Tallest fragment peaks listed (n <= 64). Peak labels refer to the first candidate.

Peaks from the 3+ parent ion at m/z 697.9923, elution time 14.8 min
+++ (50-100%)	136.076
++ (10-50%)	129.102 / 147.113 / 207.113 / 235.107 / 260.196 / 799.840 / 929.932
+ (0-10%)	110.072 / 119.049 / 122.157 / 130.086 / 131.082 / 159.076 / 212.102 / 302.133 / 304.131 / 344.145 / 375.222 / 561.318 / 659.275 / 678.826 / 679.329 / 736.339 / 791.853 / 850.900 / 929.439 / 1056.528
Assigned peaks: 147.113 (y1 +K) | 260.196 (y2 +I) | 375.222 (y3 +D) | 561.318 (y5 +SV) | 1056.528 (y9) | 678.826 (y11^2 +HY) | 736.339 (y12^2 +D) | 929.439 (y16^2) | 235.107 (b2 +YA) | 129.102 (y1-H2O) | 130.086 (y1-NH3) | 791.853 (y13-H2O^2) | 304.131 (b3-H2O) | 207.113 (a2) | 131.082 (AS-CO internal) | 159.076 (AS internal) | 302.133 (SVD internal) | 344.145 (VED internal) | 110.072 (imm H) | 136.076 (imm Y) | 679.329 (y11^2 isotope)
First choice: YASAVEDHYKDDHSVDIK
Certainty: good
Alternative assignments: none close
Mods: none | Chemical formula: C91H134N24O33 | Bonds covered: 8 of 17 | Source protein: GPI anchored protein, putative (AFUA_4G09600, Q4WPK6) | Stretches of unproven order: Y1-A2, S3-E6, H8-Y9, K10-H13, S14-V15

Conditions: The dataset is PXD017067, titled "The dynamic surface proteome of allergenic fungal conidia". The peptides come from proteins digested with trypsin. Tandem mass spectra were obtained on Q Exactive.